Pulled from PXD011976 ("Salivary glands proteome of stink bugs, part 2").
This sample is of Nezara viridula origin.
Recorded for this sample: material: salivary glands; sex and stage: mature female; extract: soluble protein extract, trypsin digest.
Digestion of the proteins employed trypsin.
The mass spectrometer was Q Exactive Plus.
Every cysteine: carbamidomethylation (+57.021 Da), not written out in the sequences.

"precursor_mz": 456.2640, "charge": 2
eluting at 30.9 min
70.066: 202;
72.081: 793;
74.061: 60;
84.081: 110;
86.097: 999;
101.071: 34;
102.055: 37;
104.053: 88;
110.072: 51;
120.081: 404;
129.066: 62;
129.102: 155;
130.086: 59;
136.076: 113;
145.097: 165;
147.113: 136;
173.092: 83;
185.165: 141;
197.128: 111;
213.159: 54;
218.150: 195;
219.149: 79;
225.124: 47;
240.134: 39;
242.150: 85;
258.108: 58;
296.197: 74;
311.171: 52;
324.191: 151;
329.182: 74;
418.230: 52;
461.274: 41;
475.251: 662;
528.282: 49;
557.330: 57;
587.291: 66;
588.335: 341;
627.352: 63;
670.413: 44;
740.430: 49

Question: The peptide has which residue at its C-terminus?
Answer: K = lysine.

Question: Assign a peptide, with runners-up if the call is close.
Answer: [Gln->pyro-Glu]-QIVLGAEAK
Confidence: firm
Not ruled out: none

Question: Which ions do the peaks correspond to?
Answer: {"y(1)": 147.113, "y(2)": 218.150, "y(4)": 418.230, "y(5)": 475.251, "y(6)": 588.335, "b(2)": 225.124, "b(3)": 324.191, "y(1)-H2O": 129.102, "y(1)-NH3": 130.086, "y(3)-H2O": 329.182, "a(2)": 197.128, "a(3)": 296.197, "internal GA": 129.066, "internal IV-CO": 185.165, "internal IV": 213.159, "internal LGA": 242.150, "internal GAE": 258.108, "V immonium": 72.081, "K-NH3 immonium": 84.081, "L/I immonium": 86.097, "Q immonium": 101.071, "E immonium": 102.055}